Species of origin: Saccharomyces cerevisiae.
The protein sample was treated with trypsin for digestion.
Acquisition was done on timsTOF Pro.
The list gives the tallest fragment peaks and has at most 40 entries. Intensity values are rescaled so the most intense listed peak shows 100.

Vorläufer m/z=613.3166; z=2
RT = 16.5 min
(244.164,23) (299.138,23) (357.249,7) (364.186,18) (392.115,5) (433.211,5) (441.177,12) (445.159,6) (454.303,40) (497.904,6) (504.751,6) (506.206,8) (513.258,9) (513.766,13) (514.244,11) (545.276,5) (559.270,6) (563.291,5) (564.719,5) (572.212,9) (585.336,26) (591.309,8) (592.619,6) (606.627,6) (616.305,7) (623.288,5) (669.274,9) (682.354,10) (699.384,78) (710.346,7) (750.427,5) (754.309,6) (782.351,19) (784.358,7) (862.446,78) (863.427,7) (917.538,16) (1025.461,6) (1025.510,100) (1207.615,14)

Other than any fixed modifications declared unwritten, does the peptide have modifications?
No, none to report.

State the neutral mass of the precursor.
The value is 1224.619 Da, the product of (m/z − 1.00728) and 2.

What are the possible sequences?
TVYYNMPLPK (prob. 99%)

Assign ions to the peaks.
ion	m/z
y2+	244.164
y3+	357.249
y4+	454.303
y5+	585.336
y6+	699.384
y7+	862.446
y8+	1025.510
y8++	513.258
b3+	364.186
y6-NH3+	682.354
internal YYN	441.177
internal YNMP	506.206
internal YYNM	572.212

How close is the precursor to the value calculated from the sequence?
Against the calculated m/z of 613.3179, the error is -2.1 ppm.

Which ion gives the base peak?
The identity of the m/z 1025.510 peak is y8+: the last 8 residues (YYNMPLPK), charge 1+.

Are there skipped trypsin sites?
There are none.